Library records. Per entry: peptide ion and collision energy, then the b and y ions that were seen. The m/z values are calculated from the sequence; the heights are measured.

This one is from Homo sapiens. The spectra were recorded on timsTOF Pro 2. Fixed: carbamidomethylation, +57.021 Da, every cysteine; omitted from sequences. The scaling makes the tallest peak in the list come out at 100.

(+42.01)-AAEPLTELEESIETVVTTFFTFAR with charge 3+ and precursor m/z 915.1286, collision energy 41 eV
494.272 33 y4
641.341 83 y5
889.457 93 y7
1089.573 37 y9
1215.626 100 y21++
1418.731 77 y12

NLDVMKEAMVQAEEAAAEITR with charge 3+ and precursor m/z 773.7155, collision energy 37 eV
228.134 8 b2
330.687 52 y6++
343.161 100 b3
389.251 46 y3
442.230 11 b4
516.746 28 b9++
518.293 91 y4
566.280 42 b10++
573.270 37 b5
589.330 47 y5
630.310 75 b11++
660.367 35 y6
665.828 36 b12++
701.365 37 b6
731.405 57 y7
794.871 10 b14++
830.408 21 b7
860.447 69 y8
865.908 36 b16++
901.427 39 b17++
901.445 42 b8
989.490 77 y9
1032.485 28 b9
1046.506 23 y19++
1060.527 21 y10
1131.554 12 b10
1188.585 41 y11
1287.654 10 y12

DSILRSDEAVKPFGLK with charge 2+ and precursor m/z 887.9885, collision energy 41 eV
316.150 77 b3
429.234 100 b4
672.367 51 b6
1103.609 36 y10
1346.743 27 y12
1459.827 44 y13

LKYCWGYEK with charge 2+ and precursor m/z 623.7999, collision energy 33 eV
496.240 45 y4
682.320 42 y5
842.350 66 y6
1005.413 96 y7
1133.508 100 y8

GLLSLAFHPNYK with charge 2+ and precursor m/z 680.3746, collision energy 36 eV
310.176 52 y2
371.229 15 b4
424.219 58 y3
521.272 100 y4
555.350 19 b6
658.331 18 y5
805.399 36 y6
876.436 31 y7
989.520 33 y8
1076.552 63 y9

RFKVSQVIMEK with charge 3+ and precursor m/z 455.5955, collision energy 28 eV
407.196 55 y3
432.272 100 b3
520.280 76 y4
531.340 25 b4
618.372 60 b5
619.348 20 y5
746.431 45 b6
845.499 20 b7
1089.624 38 b9

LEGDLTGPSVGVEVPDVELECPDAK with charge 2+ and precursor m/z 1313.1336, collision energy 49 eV
430.230 84 y4
590.260 78 y5
629.314 100 b6
686.336 31 b7
719.303 97 y6
832.387 31 y7
870.420 62 b9
969.489 66 b10
1026.510 72 b11
1125.579 34 b12
1272.578 31 y11
1371.646 31 y12
1656.779 62 y15